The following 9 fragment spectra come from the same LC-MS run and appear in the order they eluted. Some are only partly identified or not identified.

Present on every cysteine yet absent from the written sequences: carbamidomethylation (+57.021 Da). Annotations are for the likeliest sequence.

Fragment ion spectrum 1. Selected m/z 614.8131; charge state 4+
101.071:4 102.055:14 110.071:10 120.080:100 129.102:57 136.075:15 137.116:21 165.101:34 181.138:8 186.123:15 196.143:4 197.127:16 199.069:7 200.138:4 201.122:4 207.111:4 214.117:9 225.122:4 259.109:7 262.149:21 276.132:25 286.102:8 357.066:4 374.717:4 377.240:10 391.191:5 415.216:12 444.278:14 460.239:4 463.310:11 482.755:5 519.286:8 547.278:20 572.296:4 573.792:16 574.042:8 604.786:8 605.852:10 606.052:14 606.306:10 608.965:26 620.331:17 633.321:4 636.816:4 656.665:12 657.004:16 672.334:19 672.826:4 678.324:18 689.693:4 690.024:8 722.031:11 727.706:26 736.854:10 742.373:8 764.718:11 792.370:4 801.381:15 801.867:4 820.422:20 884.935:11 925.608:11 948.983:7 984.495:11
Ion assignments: y2 +SR at 262.149, y3 +E at 391.191, y4 +K at 519.286, y5 +T at 620.331, y6^2 +K at 374.717, y8^2 +SE at 482.755, y9^2 +E at 547.278, y10^2 +D at 604.786, y11^2 +F at 678.324, y12^2 +K at 742.373, y14^2 +GV at 820.422, y15^2 +E at 884.935, y16^2 +K at 948.983, y17^2 +A at 984.495, y17^3 at 656.665, y18^3 +V at 689.693, y19^3 +N at 727.706, b2 +FQ at 276.132, b2-NH3 at 259.109, int. NV-CO at 186.123, int. AK at 200.138, int. NV at 214.117, Imm-Q at 101.071, Imm-E at 102.055, Imm-F at 120.080, y17^3 M+1 at 657.004, y18^3 M+1 at 690.024
Possible identities:
1) FQNVAKEGVKFDESEKTKESR, probability 99%
Calculated monoisotopic mass: 2455.2343 Da

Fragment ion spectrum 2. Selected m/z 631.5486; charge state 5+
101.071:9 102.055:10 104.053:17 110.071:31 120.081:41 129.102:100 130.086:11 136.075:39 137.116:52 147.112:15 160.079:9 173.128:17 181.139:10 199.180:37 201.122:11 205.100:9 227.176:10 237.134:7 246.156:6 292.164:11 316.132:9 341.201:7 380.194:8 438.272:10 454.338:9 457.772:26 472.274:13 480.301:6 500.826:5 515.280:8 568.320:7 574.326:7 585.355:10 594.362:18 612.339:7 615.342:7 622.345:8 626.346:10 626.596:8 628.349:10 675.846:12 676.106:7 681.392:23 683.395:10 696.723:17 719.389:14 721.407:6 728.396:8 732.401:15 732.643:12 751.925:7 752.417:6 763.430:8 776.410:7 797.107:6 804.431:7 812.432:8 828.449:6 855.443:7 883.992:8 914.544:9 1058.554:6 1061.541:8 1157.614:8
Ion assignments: y1 +K at 147.112, y3 +YK at 438.272, y5 +GV at 594.362, y6 +S at 681.392, y6^2 at 341.201, y7 +F at 828.449, y9 +ET at 1058.554, y10 +V at 1157.614, y13^2 +EHK at 776.410, b2 +LI at 227.176, b4 +KV at 454.338, b13^2 at 751.925, y1-H2O at 129.102, y1-NH3 at 130.086, b9-H2O^2 at 500.826, a2 at 199.180, Imm-Q at 101.071, Imm-E at 102.055, Imm-H at 110.071, Imm-F at 120.081, Imm-Y at 136.075
Possible identities:
1) LIKVHLDKAQQNNVEHKVETFSGVYKK via the M+1 peak, probability 85%
Calculated monoisotopic mass: 3151.7142 Da

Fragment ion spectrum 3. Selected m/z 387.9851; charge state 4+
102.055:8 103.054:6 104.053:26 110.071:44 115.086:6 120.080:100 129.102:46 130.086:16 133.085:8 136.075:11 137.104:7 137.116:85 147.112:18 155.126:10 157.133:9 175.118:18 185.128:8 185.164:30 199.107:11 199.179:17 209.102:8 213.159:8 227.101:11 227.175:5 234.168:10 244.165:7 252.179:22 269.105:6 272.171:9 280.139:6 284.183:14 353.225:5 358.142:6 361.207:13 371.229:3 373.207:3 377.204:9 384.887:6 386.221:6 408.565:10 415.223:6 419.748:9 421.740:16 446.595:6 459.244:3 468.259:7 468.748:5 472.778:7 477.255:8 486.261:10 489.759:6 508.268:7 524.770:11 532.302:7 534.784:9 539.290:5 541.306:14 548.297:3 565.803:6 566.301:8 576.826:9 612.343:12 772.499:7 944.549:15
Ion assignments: y1 +K at 147.112, y7 at 772.499, y9 +GN[+0.9840] at 944.549, y9^2 at 472.778, y10^2 +H at 541.306, y10^3 at 361.207, y11^2 +A at 576.826, y11^3 at 384.887, y12^2 +A at 612.343, y12^3 at 408.565, b2 +VL at 213.159, y1-H2O at 129.102, y1-NH3 at 130.086, y10-H2O^2 at 532.302, a2 at 185.164, int. AAH at 280.139, Imm-H at 110.071
Possible identities:
1) VLIAAHGN[+0.9840]SLRGIVK, probability 99%
Calculated monoisotopic mass: 1547.9148 Da

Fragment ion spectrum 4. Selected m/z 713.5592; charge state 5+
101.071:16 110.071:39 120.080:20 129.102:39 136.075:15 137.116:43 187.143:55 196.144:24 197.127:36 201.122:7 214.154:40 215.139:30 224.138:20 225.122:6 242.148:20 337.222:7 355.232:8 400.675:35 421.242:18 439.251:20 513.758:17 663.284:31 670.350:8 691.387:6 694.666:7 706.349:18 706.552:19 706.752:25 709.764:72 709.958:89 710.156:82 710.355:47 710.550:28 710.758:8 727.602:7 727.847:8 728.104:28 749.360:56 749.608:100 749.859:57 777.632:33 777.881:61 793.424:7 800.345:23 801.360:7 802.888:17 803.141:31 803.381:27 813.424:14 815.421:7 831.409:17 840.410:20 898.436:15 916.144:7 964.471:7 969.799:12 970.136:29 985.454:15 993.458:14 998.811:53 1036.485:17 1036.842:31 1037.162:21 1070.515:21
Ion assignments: y5 at 663.284, y6 +H at 800.345, y6^2 at 400.675, y8^2 +II at 513.758, y24^3 at 969.799, y25^3 +S at 998.811, b2 +QL at 242.148, b3 +L at 355.232, b2-H2O at 224.138, b2-NH3 at 225.122, b3-H2O at 337.222, b4-NH3 at 439.251, a1 at 101.071, a2 at 214.154, parent-NH3^5 at 709.958, Imm-H at 110.071, parent-NH3^5 M+1 at 710.156, parent-NH3^5 M+2 at 710.355, parent-NH3^5 M+3 at 710.550, y24^3 M+1 at 970.136
Possible identities:
1) QLLTLSSELSQARDENKRTHNDIIHNENMR via the M+1 peak, probability 50%

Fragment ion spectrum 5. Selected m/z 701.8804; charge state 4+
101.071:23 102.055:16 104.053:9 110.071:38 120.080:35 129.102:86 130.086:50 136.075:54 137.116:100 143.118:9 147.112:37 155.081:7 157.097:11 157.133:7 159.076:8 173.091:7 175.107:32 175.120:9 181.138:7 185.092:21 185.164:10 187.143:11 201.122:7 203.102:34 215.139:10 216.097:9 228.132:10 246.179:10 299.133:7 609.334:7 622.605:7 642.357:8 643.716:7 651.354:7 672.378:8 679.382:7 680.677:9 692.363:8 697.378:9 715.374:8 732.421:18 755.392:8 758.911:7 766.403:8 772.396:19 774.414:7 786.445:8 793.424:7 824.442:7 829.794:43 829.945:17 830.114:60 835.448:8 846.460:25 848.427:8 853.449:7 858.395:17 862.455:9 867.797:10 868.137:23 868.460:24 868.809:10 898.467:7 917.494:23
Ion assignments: y1 +K at 147.112, y2 +V at 246.179, y7 at 732.421, y8 +N at 846.460, y9 +A at 917.494, y19^3 at 697.378, y23^3 at 829.794, y24^3 +N at 867.797, b2 +TT at 203.102, b15^2 at 829.945, b24^3 at 853.449, y1-H2O at 129.102, y1-NH3 at 130.086, b2-H2O at 185.092, b3-H2O at 299.133, a2 at 175.107, Imm-Q at 101.071, Imm-E at 102.055, Imm-F at 120.080, y24^3 M+1 at 868.137
Possible identities:
1) TTNPTAKRQFVQSAKEVANSTANLVK via the M+1 peak, probability 90%
Calculated monoisotopic mass: 2802.4988 Da

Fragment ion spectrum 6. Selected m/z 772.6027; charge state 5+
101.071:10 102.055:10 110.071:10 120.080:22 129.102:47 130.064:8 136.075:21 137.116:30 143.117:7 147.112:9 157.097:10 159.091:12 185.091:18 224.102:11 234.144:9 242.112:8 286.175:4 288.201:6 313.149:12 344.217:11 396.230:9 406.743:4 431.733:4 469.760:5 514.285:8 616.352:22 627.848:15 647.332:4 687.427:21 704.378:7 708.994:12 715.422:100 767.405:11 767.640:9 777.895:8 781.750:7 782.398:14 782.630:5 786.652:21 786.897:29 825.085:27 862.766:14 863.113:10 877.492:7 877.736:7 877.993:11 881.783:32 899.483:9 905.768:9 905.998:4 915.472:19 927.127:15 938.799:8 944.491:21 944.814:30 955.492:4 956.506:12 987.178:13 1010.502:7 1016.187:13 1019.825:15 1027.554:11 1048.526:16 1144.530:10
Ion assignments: y1 +K at 147.112, y2 +S at 234.144, y11^2 at 627.848, y21^3 at 825.085, y22^3 +I at 862.766, y23^3 +G at 881.783, y24^3 +T at 915.472, y25^3 +S at 944.491, y27^3 +GA at 987.178, y28^3 +S at 1016.187, y29^3 +P at 1048.526, b6 at 616.352, b7 +V at 715.422, b8^2 +P at 406.743, b11 +SGA at 1027.554, b11^2 at 514.285, y1-H2O at 129.102, b10-H2O^2 at 469.760, a2 at 143.117, a7 at 687.427, int. GV at 157.097, int. PS at 185.091, int. PSG-H2O at 224.102, int. PSG at 242.112, int. PSGA at 313.149, Imm-E at 102.055, Imm-F at 120.080, Imm-Y at 136.075
Possible identities:
1) GLFRAAVPSGASTGIYEALELRDNDKTRYMGKGVSK via the M+1 peak, probability 85%
2) GLFRAAVPSGASTGIYEALELRDN[+0.9840]DKTRYMGKGVSK, probability 5%
The 1 Da shift has two readings: isotope or deamidation.
Calculated monoisotopic mass: 3856.9894 Da

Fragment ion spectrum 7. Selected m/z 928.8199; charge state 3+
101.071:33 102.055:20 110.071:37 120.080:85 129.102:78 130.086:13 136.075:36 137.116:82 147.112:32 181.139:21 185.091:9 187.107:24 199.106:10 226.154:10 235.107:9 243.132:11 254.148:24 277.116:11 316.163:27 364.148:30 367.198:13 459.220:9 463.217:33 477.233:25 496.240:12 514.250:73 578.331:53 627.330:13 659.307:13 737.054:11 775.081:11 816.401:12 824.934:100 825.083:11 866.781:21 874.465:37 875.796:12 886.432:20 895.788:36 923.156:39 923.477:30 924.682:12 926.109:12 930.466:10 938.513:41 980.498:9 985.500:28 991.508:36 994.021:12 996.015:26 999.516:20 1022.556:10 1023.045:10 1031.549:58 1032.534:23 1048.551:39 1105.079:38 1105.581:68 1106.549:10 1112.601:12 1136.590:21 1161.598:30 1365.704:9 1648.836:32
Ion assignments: y1 +K at 147.112, y15 at 1648.836, y15^2 at 824.934, y16^2 +V at 874.465, y17^2 +K at 938.513, y18^2 +D at 996.015, y19^2 +A at 1031.549, y20^2 +F at 1105.079, y23^3 +FEL at 866.781, b2 +VS at 187.107, b4 +FE at 463.217, b10 at 1136.590, y1-H2O at 129.102, y1-NH3 at 130.086, y9-NH3 at 991.508, y19-NH3^2 at 1023.045, b3-H2O at 316.163, parent-NH3^3 at 923.156, int. PK at 226.154, int. SF at 235.107, int. EL at 243.132, int. FE at 277.116, int. SFE at 364.148, int. SFEL at 477.233, Imm-E at 102.055, Imm-F at 120.080, y20^2 M+1 at 1105.581
Possible identities:
1) VSFELFADKVPKTAENFRALSTGEK, probability 90%
Calculated monoisotopic mass: 2783.4494 Da

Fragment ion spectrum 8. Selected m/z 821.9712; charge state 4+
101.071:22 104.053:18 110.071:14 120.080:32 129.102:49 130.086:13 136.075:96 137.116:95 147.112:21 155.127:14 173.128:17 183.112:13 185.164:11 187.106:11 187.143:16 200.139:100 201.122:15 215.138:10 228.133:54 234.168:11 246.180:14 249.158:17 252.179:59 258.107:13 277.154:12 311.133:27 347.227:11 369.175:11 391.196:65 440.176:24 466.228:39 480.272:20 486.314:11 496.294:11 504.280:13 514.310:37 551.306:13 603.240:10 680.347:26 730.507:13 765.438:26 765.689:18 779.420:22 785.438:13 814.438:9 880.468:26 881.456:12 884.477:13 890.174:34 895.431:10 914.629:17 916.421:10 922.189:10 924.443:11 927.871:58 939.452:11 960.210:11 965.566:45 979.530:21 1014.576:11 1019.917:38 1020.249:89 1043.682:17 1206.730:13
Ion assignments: y1 +K at 147.112, y2 +V at 246.180, y3 +T at 347.227, y7 at 779.420, y23^3 at 785.438, y26^3 +SVK at 890.174, y27^3 +I at 927.871, y28^3 +I at 965.566, y29^3 +Y at 1019.917, b2 +NL at 228.133, b3 +Y at 391.196, b4 +I at 504.280, y1-H2O at 129.102, y1-NH3 at 130.086, y4-NH3^2 at 201.122, a2 at 200.139, Imm-M at 104.053, Imm-Y at 136.075, y29^3 M+1 at 1020.249
Possible identities:
1) NLYIISVKGIKGRLNRLPAAGVGDMVMATVK, probability 90%
Calculated monoisotopic mass: 3283.8625 Da

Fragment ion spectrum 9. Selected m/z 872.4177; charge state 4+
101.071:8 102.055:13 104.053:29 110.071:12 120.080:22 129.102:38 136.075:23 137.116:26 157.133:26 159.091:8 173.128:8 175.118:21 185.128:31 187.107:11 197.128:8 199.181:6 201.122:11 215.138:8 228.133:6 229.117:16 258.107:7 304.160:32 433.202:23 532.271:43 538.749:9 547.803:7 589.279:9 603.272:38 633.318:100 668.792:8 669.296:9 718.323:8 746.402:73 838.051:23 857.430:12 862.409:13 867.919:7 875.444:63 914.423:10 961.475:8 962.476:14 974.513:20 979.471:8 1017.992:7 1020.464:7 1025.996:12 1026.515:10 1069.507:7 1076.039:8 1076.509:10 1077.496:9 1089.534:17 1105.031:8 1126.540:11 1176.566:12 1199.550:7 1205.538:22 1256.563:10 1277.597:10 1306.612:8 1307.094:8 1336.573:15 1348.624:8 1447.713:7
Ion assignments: y1 +R at 175.118, y2 +E at 304.160, y3 +E at 433.202, y4 +V at 532.271, y5 +T at 633.318, y6 +L at 746.402, y7 +E at 875.444, y8 +V at 974.513, y9 +D at 1089.534, y11 +GM at 1277.597, y12 +A at 1348.624, y13 +V at 1447.713, y18^2 at 1025.996, b2 +LA at 185.128, b8 at 961.475, b9 +D at 1076.509, b9^2 at 538.749, b10 +E at 1205.538, b10^2 at 603.272, b11 +M at 1336.573, b11^2 at 668.792, b12^2 +V at 718.323, b18^2 at 1069.507, b19^2 +A at 1105.031, b22^2 +GMD at 1256.563, b22^3 at 838.051, y7-H2O at 857.430, a2 at 157.133, parent-NH3^4 at 867.919, int. TV-CO at 173.128, int. LT-H2O at 197.128, int. TV at 201.122, int. LT at 215.138, int. VAG at 228.133, int. VE at 229.117, int. EQ at 258.107, Imm-Q at 101.071, Imm-E at 102.055, Imm-M at 104.053, Imm-Y at 136.075, b11^2 M+1 at 669.296, b8 M+1 at 962.476
Possible identities:
1) LAEQAERYDEMVESMKKVAGMDVELTVEER via the M+1 peak, probability 90%
Calculated monoisotopic mass: 3484.6524 Da

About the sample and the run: This one is from Homo sapiens. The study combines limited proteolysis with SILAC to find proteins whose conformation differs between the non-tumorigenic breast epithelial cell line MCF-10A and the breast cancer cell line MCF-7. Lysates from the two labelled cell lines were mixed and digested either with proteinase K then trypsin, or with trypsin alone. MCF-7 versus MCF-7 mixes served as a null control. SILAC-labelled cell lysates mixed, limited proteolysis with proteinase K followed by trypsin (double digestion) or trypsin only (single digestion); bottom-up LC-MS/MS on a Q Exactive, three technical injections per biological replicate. Recorded for this sample: material: cell lysate; method: SILAC, Q Exactive; silac pair: MCF-10A vs MCF-7. Protein cleavage by trypsin. Fragmentation | HCD.